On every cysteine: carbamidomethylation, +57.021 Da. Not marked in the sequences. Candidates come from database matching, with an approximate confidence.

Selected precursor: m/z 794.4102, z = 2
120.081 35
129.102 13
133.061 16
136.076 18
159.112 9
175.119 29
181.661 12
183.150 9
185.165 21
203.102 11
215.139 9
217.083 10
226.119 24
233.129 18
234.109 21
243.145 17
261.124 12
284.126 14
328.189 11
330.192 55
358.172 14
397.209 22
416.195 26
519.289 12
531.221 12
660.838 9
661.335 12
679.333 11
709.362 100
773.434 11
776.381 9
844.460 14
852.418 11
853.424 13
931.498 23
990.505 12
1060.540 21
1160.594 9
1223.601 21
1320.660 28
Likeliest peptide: AVPPYESAEVLAWR (confidence 0.99)
Modifications: none
Formula: C74H110N18O21
Matched intensity: 38%
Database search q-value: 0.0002
Residues the ladder does not order: A1-V2, E9-W13
Identified fragments: y1 +R (175.119), y6 (773.434), y7 +A (844.460), y8 +S (931.498), y9 +E (1060.540), y10 +Y (1223.601), y11 +P (1320.660), y11++ (660.838), y12++ +P (709.362), immonium Y (136.076), y11++ 13C (661.335)

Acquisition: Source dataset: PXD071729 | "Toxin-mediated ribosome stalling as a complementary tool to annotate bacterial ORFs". The sample was obtained from Mycobacterium tuberculosis H37Rv. The study uses induction of the ribosome-stalling toxin VapC4 in Mycobacterium tuberculosis to find newly synthesized proteins and help annotate open reading frames. A vapC4 expression plasmid was induced (or not) with anhydrotetracycline in a parental strain and a vapBC4 deletion strain, and nascent proteins were labelled and enriched. Digest: trypsin. The measurements were made on Orbitrap Eclipse.